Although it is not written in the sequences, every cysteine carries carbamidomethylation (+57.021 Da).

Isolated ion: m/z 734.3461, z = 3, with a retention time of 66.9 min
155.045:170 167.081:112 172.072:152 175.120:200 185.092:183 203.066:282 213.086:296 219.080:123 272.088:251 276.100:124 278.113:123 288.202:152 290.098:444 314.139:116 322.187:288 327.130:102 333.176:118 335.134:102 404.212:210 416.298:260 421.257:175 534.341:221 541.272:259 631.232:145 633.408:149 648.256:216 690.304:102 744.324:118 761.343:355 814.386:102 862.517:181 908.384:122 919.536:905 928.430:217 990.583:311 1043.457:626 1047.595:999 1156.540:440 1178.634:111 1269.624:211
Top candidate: GNPDTGYNLLIDNCLHAADK (90%)
Mods: only the fixed ones | Bonds covered: 9 of 19 | Residues the ladder does not order: G1-N2, P3-L9, C14-L15, A18-K20
Peak annotations: 155.045 is b2-NH3, 172.072 is b2, 322.187 is internal LHA, 327.130 is internal NPD, 333.176 is y3, 335.134 is internal GYN, 404.212 is y4, 541.272 is y5, 814.386 is y7, 928.430 is y8, 1043.457 is y9, 1156.540 is y10, 1269.624 is y11

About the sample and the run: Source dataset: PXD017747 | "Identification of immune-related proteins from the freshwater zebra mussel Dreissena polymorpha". The sample is from Dreissena polymorpha. The proteins were cleaved with trypsin. What were the spectra measured on? Q Exactive HF.